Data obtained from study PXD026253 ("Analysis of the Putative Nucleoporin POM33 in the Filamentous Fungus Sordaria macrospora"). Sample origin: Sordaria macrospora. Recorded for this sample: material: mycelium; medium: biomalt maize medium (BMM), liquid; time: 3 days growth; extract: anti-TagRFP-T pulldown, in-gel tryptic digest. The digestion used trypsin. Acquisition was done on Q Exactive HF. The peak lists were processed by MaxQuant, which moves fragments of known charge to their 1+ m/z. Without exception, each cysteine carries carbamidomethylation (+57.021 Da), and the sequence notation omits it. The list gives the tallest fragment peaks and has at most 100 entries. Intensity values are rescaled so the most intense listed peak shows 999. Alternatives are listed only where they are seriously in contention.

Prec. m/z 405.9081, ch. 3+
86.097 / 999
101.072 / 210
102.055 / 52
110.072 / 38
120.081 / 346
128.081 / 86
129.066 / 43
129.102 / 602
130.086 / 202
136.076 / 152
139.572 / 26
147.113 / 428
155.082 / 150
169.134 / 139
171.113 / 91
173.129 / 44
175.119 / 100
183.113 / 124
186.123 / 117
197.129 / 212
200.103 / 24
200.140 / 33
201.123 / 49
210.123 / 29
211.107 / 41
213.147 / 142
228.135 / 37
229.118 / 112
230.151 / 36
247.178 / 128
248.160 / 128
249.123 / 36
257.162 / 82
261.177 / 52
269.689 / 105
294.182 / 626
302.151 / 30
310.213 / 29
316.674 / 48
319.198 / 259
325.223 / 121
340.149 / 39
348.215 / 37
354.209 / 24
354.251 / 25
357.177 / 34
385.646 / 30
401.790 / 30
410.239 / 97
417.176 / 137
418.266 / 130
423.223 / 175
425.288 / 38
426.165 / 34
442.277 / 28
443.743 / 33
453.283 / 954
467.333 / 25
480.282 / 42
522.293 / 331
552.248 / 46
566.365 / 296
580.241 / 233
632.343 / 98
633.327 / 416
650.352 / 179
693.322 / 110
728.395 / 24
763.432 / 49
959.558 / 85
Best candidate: AGKPVIQVEFK
Probability: 0.99
Calculated mass: 1214.7023 Da; Explained intensity: 72%; Backbone bonds with an ion: 8 of 10; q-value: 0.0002; From protein: Heat shock protein 70 (SMACR_08900, A0A8S8ZGZ7); Residues: 96-106; Organism: Sordaria macrospora; Precursor neutral mass: 1214.702 Da; Residues whose order the peaks leave open: A1-G2, P4-V5
Annotated peaks: 147.113 = y1 | 294.182 = y2 | 423.223 = y3 | 522.293 = y4 | 650.352 = y5 | 763.432 = y6 | 959.558 = y8 | 480.282 = y8^2 | 129.066 = b2 | 257.162 = b3 | 453.283 = b5 | 566.365 = b6 | 129.102 = y1-H2O | 130.086 = y1-NH3 | 632.343 = y5-H2O | 633.327 = y5-NH3 | 316.674 = y5-H2O^2 | 101.072 = a2 | 425.288 = a5 | 169.134 = int PV-CO | 186.123 = int GK | 197.129 = int PV | 200.140 = int QV-CO | 201.123 = int VE-CO | 211.107 = int VE-H2O | 228.135 = int QV | 229.118 = int VE | 310.213 = int PVI | 325.223 = int KPV | 357.177 = int QVE | 86.097 = imm. L/I | 102.055 = imm. E | 120.081 = imm. F